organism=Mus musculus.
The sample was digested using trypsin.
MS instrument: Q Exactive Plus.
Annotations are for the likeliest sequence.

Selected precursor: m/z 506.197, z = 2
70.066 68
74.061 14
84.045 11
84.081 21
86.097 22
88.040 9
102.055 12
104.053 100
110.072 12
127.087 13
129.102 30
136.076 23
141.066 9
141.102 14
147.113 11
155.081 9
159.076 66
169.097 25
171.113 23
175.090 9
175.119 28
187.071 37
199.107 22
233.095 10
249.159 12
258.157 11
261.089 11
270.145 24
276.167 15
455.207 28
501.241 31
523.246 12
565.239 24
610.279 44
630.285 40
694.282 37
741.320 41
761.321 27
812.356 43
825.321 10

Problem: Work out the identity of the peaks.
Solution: y1 at 175.119, y4 at 565.239, y5 at 694.282, y6 at 825.321, b2 at 187.071, y2-CH4SO at 258.157, y4-CH4SO at 501.241, y5-CH4SO at 630.285, y6-CH4SO at 761.321, a1 at 88.040, a2 at 159.076, immonium E-H2O at 84.045, immonium E at 102.055, immonium M at 104.053

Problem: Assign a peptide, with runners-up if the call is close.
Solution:
* DAMENEM(+15.99)R (0.99)
Probable second peptide in the scan: TPAMSSSSSR (2+, m/z 505.73): b2 at 199.107, b3 at 270.145, y5 at 523.246, y6 at 610.279, y7 at 741.320, y8 at 812.356